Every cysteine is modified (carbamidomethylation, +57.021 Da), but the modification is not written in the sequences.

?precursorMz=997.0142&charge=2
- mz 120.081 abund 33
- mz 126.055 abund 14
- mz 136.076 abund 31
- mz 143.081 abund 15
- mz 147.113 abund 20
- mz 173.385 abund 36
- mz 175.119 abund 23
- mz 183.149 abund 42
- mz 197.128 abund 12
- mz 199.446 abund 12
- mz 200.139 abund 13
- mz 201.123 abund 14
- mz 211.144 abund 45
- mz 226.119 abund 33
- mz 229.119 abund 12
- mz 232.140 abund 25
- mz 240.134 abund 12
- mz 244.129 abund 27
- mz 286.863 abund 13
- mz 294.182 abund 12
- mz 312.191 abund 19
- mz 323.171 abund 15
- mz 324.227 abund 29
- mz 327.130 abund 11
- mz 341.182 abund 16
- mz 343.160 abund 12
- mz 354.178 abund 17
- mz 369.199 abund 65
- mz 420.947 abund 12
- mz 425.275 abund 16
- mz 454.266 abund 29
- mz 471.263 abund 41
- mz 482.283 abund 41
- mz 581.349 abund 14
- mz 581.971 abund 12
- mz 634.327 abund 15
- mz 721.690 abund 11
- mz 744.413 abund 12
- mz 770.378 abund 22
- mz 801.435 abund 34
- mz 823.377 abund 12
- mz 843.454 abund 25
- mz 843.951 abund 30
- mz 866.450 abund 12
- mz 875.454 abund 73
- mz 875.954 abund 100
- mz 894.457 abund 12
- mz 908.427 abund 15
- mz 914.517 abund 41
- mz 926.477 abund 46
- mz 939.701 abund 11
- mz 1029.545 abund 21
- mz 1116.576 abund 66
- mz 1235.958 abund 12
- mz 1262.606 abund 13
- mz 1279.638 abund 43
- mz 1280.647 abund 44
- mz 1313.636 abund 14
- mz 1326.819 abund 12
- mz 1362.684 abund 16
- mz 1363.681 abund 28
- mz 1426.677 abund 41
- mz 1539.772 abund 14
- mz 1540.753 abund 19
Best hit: [Carbamyl]-VTPLLM[Oxidation]YSDLGYVIHGR
Match confidence: probable
Mods: carbamylation on the N-terminus and oxidation on M6
Calculated monoisotopic mass: 1992.0139 Da
Mass error: -0.0 ppm
Intensity explained: 74%
Observed mass: 1992.014 Da
Explained peaks: 136.076 -> immonium Y, 143.081 -> b1, 175.119 -> y1, 183.149 -> PL-CO internal, 201.123 -> DL-CO internal, 211.144 -> PL internal, 226.119 -> b2-H2O, 229.119 -> DL internal, 232.140 -> y2, 244.129 -> b2, 294.182 -> TPL-H2O internal, 312.191 -> TPL internal, 323.171 -> b3-H2O, 324.227 -> PLL internal, 341.182 -> b3, 369.199 -> y3, 425.275 -> TPLL internal, 454.266 -> b4, 471.263 -> PLLM[Oxidation] internal, 482.283 -> y4, 581.349 -> y5, 634.327 -> PLLM[Oxidation]Y internal, 744.413 -> y6, 770.378 -> y13^2+, 801.435 -> y7, 843.454 -> y15-CH4SO^2+, 843.951 -> y15-CH4SO^2+ iso1, 866.450 -> y15-H2O^2+, 875.454 -> y15^2+, 875.954 -> y15^2+ iso1, 914.517 -> y8, 1029.545 -> y9, 1116.576 -> y10, 1262.606 -> y11-NH3, 1279.638 -> y11, 1280.647 -> y11 iso1, 1362.684 -> y12-CH4SO, 1426.677 -> y12, 1539.772 -> y13

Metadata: Sample details: organism: human gut microbiota; material: fecal microbes (stool). The peptides result from digestion with trypsin. For these measurements the instrument was Orbitrap Fusion and fragmentation was done by HCD.